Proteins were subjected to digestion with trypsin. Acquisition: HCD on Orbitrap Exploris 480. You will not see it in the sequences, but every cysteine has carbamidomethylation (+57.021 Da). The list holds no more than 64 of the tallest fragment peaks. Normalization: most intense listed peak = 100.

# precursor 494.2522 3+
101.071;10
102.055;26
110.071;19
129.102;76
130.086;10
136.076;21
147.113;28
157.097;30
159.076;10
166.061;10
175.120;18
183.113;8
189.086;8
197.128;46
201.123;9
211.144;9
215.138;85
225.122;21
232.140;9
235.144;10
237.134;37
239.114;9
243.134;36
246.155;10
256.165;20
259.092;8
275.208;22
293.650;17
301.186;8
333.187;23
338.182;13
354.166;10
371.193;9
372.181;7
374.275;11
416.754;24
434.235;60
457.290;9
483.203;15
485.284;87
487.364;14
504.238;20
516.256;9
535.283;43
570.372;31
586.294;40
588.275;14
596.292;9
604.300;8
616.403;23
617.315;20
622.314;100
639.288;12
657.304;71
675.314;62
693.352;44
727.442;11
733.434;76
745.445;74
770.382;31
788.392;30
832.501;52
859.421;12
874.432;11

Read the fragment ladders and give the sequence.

In neutral form, the 3+ precursor at m/z 494.2522 has a mass of 1479.735 Da.

The y-ion series, read from the C-terminus, with a start of 19.018 (water plus a proton):
y1 175.120: +156.102 = R
y2 232.140: +57.020 = G
y3 333.187: +101.047 = T
y4 434.235: +101.048 = T
y5 535.283: +101.048 = T
y6 622.314: +87.031 = S
y7 693.352: +71.038 = A
Beyond the last y ion, up to the whole peptide (MH+): 787.39 = a gap, not read here

b series, N-terminal residue first, counted from a proton (1.007):
b2 237.134: +236.127 = a gap that fits H + V (order open)
b3 338.182: +101.048 = T
b5 588.275: +250.093 = a gap that fits S + Y (order open)
b6 675.314: +87.039 = S
b7 788.392: +113.078 = L/I
b8 859.421: +71.029 = A

Reading, N- to C-terminus: [236.127 Da]T[250.093 Da]SLASTTTGR (unresolved stretches are given as masses). Mass does not tell L from I, so L stands for either.

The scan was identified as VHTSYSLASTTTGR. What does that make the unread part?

Gap 236.127 -> VH (236.127)
Gap 250.093 -> SY (250.095)
Calculated mass 1479.732 Da; observed 1479.735 Da.

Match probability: 0.99
What each peak is:
imm. H 110.07
imm. Y 136.08
y1 175.12
y2 232.14
b2 237.13
y3 333.19
b3 338.18
y4 434.24
y5 535.28
b5 588.28
y6-H2O 604.30
y6 622.31
b6-H2O 657.30
b6 675.31
y7 693.35
b7-H2O 770.38
b7 788.39
b8 859.42
Probably co-isolated: GVVYLRPGK, 2+, precursor 494.80. Ions: y1 147.11, b2 157.10, b3 256.17, y3 301.19, y4 457.29, y5 570.37, y6 733.43, y7 832.50